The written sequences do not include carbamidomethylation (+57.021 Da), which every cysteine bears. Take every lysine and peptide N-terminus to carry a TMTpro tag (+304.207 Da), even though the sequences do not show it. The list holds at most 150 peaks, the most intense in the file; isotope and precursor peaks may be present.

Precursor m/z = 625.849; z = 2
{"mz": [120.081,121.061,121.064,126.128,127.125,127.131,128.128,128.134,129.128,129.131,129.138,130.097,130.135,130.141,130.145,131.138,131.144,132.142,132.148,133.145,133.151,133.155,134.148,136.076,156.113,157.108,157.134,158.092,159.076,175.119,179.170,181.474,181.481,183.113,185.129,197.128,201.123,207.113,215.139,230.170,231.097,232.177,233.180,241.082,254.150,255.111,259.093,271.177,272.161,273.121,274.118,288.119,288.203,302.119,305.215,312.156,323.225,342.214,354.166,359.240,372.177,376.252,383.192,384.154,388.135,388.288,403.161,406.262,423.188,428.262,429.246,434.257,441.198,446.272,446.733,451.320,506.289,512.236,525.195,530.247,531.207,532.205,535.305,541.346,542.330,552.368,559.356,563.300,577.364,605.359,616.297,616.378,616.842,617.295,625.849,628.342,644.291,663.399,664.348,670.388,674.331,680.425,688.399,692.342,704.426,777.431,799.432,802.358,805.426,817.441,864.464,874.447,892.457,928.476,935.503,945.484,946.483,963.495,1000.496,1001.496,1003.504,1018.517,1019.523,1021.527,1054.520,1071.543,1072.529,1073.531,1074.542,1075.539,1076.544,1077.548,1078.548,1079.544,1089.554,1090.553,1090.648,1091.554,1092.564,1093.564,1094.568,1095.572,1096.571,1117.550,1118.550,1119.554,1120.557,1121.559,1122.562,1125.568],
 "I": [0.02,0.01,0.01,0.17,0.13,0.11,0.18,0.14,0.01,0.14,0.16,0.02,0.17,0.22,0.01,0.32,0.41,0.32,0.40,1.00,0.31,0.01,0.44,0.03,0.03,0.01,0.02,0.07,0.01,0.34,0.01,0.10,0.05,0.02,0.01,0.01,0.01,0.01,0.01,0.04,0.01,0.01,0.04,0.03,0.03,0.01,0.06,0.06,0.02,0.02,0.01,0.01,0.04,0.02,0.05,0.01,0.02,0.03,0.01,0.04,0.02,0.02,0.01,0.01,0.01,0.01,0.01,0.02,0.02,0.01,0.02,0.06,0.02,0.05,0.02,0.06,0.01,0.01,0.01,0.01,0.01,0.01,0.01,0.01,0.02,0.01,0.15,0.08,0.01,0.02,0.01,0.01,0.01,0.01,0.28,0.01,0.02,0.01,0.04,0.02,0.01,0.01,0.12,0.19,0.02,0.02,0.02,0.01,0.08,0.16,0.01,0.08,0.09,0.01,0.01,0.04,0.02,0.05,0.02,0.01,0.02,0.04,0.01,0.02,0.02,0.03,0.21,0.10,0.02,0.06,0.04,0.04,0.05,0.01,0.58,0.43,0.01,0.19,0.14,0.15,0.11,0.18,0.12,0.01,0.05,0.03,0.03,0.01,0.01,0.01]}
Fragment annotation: y1 +R 175.119; y2 +I 288.203; y3 +A 359.240; y4 +S 446.272; y5 +L 559.356; y6 +E 688.399; y7 +E 817.441; b1 +E 434.257; b2 +E 563.300; b3 +E 692.342; b4 +L 805.426; b5 +S 892.457; b6 +A 963.495; y1-H2O 157.108; y1-NH3 158.092; y2-NH3 271.177; y3-NH3 342.214; y4-H2O 428.262; y4-NH3 429.246; y5-H2O 541.346; y5-NH3 542.330; y6-H2O 670.388; y7-H2O 799.432; b3-H2O 674.331; b5-H2O 874.447; b6-H2O 945.484; a1 406.262; a2 535.305; a3 664.348; a4 777.431; a5 864.464; a6 935.503; prec-H2O²⁺ 616.842; prec²⁺ 625.849; int(AI-CO) 157.134; int(SA) 159.076; int(LS-H2O) 183.113; int(AI) 185.129; int(LS) 201.123; int(EE-CO) 231.097; int(EE-H2O) 241.082; int(LSA-H2O) 254.150; int(EE) 259.093; int(LSA) 272.161; int(EEL-H2O) 354.166; int(EEL) 372.177; intact tag 305.215; reporter 126.128; reporter 127.125; reporter 127.131; reporter 128.128; reporter 128.134; reporter 129.128; reporter 129.131; reporter 129.138; reporter 130.135; reporter 130.141; reporter 130.145; reporter 131.138; reporter 131.144; reporter 132.142; reporter 132.148; reporter 133.145; reporter 133.151; reporter 133.155; reporter 134.148; b6-H2O isotope 946.483
Proposed peptide: EEELSAIR [about even] or EEELSALR [about even]
Leucine and isoleucine cannot be told apart here.
Precursor neutral mass: 1249.683 Da

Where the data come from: The study covers Homo sapiens and Mus musculus. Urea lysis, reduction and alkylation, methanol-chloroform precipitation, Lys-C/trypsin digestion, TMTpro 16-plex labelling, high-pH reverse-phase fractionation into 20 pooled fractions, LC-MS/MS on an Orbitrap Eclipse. Recorded for this sample: run type: fraction series; material: hippocampus; tmt channels: wild type and Crbn knockout mice (4 each); fraction: 7. Peptides were produced with trypsin as the protease. These are HCD spectra acquired on Orbitrap Eclipse.